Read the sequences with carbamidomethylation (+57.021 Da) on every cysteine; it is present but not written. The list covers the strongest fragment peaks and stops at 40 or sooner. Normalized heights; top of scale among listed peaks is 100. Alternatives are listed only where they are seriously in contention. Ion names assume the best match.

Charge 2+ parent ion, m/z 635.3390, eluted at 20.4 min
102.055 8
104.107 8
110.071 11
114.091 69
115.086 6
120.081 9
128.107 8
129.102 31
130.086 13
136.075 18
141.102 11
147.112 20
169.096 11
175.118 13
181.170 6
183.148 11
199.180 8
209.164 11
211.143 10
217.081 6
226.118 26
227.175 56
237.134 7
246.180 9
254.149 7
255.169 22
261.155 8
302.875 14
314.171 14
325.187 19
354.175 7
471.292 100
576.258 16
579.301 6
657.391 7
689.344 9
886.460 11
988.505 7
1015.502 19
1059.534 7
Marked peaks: 147.11 is y1, 246.18 is y2, 471.29 is y4, 657.39 is y6, 886.46 is y8, 1015.50 is y9, 255.17 is b2, 129.10 is y1-H2O, 130.09 is y1-NH3, 114.09 is a1, 227.18 is a2, 226.12 is int(PQ), 325.19 is int(VPQ), 102.06 is imm E
Match: (+42.01)-VLEDNSVPQVK
Est. probability: 0.85
Other possibilities: something else [0.15]
Modified residues: acetylation on the N-terminus | Monoisotopic mass: 1268.6612 Da | Backbone bonds with an ion: 6 of 10 | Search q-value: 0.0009 | Protein match: Pyruvate dehydrogenase E1 component subunit beta, mitochondrial (Pdhb, Q9D051) | Location: 337-347 | Protein's organism: Mus musculus

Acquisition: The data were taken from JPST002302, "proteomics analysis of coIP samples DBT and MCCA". The sample was obtained from Mus musculus. Recorded for this sample: treatment: anti-MCCA antibody pull-down. Proteins were subjected to digestion with trypsin. MS/MS on Q Exactive, fragmentation by HCD.